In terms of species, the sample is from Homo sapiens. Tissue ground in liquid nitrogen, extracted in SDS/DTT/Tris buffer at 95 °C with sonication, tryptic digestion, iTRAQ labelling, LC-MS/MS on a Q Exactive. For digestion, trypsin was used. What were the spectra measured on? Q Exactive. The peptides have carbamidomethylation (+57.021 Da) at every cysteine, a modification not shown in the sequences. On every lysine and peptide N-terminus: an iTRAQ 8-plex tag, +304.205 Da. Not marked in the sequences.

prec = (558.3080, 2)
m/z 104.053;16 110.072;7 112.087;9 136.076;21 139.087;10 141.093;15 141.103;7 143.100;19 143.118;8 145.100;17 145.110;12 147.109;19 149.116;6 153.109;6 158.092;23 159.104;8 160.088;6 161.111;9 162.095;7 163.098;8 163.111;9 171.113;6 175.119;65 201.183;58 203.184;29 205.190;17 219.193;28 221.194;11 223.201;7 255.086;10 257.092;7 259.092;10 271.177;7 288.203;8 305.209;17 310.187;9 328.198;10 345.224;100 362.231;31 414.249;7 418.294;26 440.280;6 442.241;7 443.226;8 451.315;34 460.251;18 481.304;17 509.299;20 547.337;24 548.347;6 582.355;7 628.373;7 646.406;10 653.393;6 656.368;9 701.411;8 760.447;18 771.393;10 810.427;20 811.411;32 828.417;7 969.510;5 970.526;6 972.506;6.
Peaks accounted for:
175.119,y_1 +R
288.203,y_2 +L
345.224,y_3 +G
460.251,y_4 +N(+0.98)
362.231,b_1 +G
509.299,b_2 +F
656.368,b_3 +F
771.393,b_4 +N(+0.98)
828.417,b_5 +G
158.092,y_1-17
271.177,y_2-17
328.198,y_3-17
442.241,y_4-18
443.226,y_4-17
481.304,a_2
628.373,a_3
112.087,Imm-R-17
305.209,intact tag
Candidate: GFFN(+0.98)GLR - almost certain
Mods: deamidation on N4
Error: -5.7 ppm
Share of listed intensity explained: 37%
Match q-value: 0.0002
Protein's organism: Homo sapiens
Residues whose order the peaks leave open: none